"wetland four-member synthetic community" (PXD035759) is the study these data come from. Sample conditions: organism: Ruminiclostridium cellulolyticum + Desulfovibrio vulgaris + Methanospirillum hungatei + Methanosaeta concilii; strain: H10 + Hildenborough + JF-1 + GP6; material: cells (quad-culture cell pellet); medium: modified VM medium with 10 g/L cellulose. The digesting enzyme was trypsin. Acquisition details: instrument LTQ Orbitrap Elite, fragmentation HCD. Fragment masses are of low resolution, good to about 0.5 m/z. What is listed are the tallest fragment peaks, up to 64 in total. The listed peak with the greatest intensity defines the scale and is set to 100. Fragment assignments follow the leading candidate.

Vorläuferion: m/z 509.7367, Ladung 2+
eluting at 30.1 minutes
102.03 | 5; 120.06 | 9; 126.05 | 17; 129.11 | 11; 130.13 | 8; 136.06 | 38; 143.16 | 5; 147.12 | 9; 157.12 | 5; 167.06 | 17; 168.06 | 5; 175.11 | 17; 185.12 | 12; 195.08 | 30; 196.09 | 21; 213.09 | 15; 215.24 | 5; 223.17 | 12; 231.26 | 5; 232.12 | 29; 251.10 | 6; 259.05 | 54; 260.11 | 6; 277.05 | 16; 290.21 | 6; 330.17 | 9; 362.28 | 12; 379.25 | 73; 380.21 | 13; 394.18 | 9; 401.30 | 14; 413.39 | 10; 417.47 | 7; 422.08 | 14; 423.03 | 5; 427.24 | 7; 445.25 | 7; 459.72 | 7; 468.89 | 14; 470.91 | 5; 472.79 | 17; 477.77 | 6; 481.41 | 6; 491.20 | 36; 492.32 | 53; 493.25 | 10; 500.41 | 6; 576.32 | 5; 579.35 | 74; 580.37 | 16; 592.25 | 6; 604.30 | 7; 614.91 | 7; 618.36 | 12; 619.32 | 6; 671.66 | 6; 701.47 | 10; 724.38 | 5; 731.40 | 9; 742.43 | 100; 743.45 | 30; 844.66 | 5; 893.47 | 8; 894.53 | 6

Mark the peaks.
y1 +R: 175.11
y2 +G: 232.12
y3 +F: 379.25
y4 +I: 492.32
y5 +S: 579.35
y5++: 290.21
y6 +Y: 742.43
y7++ +M[Oxidation]: 445.25
b2 +EM[Oxidation]: 277.05
y1-H2O: 157.12
y3-NH3: 362.28
y6-H2O: 724.38
b2-H2O: 259.05
b3-H2O: 422.08
a1: 102.03
F immonium: 120.06
Y immonium: 136.06
y3 isotope: 380.21
b3-H2O isotope: 423.03
y4 isotope: 493.25
y5 isotope: 580.37
y6 isotope: 743.45

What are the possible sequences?
EM[Oxidation]YSIFGR, 0.99

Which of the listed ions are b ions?
b2.

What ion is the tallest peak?
m/z 742.43, ion y6, the last 6 residues (YSIFGR), charge 1+.

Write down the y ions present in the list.
y1, y2, y3, y4, y5, y6 and y7.